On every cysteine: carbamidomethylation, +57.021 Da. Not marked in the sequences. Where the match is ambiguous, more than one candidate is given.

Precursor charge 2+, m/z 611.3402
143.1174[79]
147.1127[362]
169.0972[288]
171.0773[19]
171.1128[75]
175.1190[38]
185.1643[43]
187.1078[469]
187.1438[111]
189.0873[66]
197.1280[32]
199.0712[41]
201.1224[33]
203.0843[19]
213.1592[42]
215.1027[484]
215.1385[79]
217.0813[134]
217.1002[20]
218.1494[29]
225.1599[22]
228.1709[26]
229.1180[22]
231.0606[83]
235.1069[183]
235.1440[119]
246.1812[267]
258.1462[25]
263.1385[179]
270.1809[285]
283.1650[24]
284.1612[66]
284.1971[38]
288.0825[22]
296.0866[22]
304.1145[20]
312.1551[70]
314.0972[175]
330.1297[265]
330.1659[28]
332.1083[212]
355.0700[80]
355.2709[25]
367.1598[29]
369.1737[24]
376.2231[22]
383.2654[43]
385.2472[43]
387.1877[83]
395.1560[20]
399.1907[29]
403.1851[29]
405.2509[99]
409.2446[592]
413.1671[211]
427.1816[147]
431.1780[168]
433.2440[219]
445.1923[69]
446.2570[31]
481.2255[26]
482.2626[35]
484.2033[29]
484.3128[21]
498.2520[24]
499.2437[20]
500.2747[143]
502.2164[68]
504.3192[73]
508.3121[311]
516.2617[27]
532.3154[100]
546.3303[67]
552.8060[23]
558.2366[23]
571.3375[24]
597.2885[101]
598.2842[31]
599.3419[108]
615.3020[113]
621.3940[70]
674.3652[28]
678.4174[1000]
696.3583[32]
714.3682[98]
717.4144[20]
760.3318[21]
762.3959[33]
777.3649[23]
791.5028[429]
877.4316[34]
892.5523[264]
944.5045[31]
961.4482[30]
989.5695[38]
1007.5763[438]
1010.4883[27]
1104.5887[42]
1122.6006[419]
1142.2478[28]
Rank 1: VDDTLGLVYVK
Assignment confidence: confident, 99%
PTMs: none
Calculated monoisotopic mass: 1220.6653 Da
Explained intensity: 76%
Bond coverage: 10 of 10
Measured neutral mass: 1220.666 Da
Stretches of unproven order: none
Peak assignments: 147.1127 [y1], 246.1812 [y2], 409.2446 [y3], 508.3121 [y4], 621.3940 [y5], 678.4174 [y6], 791.5028 [y7], 892.5523 [y8], 1007.5763 [y9], 1122.6006 [y10], 215.1027 [b2], 330.1297 [b3], 431.1780 [b4], 714.3682 [b7], 228.1709 [y2-H2O], 989.5695 [y9-H2O], 1104.5887 [y10-H2O], 552.8060 [y10-H2O^2], 413.1671 [b4-H2O], 696.3583 [b7-H2O], 187.1078 [a2], 403.1851 [a4], 143.1174 [int. LG-CO], 171.1128 [int. LG], 185.1643 [int. LV-CO], 187.1438 [int. TL-CO], 189.0873 [int. DT-CO], 197.1280 [int. TL-H2O], 199.0712 [int. DT-H2O], 213.1592 [int. LV], 215.1385 [int. TL], 217.0813 [int. DT], 231.0606 [int. DD], 235.1440 [int. VY-CO], 263.1385 [int. VY], 270.1809 [int. GLV], 284.1971 [int. LGL], 312.1551 [int. DTL-H2O], 314.0972 [int. DDT-H2O], 330.1659 [int. DTL], 332.1083 [int. DDT], 376.2231 [int. LVY], 383.2654 [int. LGLV], 385.2472 [int. TLGL], 387.1877 [int. DTLG], 433.2440 [int. GLVY], 445.1923 [int. DDTL]

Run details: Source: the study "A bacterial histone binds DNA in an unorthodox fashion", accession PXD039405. The proteins had been digested by trypsin. Precursors were fragmented using HCD.